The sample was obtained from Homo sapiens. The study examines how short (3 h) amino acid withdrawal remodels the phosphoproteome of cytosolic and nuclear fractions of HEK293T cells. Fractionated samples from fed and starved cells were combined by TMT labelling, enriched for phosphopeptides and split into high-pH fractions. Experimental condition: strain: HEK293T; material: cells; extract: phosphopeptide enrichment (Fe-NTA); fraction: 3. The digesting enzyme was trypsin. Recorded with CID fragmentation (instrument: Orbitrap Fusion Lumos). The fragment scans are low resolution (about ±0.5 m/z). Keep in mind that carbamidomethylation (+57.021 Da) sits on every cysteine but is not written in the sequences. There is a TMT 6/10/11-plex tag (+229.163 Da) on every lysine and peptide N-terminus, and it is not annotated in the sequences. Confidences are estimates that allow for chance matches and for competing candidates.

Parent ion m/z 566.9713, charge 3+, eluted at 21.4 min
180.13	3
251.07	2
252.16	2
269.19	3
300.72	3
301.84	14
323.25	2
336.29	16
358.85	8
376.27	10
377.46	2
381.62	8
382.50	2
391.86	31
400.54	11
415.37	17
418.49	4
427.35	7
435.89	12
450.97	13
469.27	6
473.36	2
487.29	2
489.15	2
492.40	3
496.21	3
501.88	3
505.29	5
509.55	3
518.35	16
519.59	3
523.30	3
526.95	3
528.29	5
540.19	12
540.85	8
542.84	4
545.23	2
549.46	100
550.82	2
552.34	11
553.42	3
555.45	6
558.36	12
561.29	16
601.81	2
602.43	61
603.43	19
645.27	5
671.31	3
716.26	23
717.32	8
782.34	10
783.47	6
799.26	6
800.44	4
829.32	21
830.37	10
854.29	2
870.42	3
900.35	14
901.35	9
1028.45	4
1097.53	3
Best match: DGQDAIAQS[-18.0106]PEK (probable, 90%)
Elemental formula: C67[13C]8H121N17[15N]2O25 | Error: -4.1 ppm | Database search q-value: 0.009 | Species: Homo sapiens | Residues the ladder does not order: D1-D4
Matched peaks: 376.27: y_1; 505.29: y_2; 602.43: y_3; 301.84: y_3++; 671.31: y_4; 336.29: y_4++; 870.42: y_6; 435.89: y_6++; 492.40: y_7++; 645.27: b_4; 716.26: b_5; 358.85: b_5++; 829.32: b_6; 415.37: b_6++; 900.35: b_7; 450.97: b_7++; 1028.45: b_8; 1097.53: b_9; 549.46: b_9++; 487.29: y_2-H2O; 782.34: y_5-NH3; 540.19: b_9-H2O++; 561.29: precursor-H2O+++; 377.46: y_1 iso1; 603.43: y_3 iso1; 717.32: b_5 iso1; 783.47: y_5-NH3 iso1; 830.37: b_6 iso1; 901.35: b_7 iso1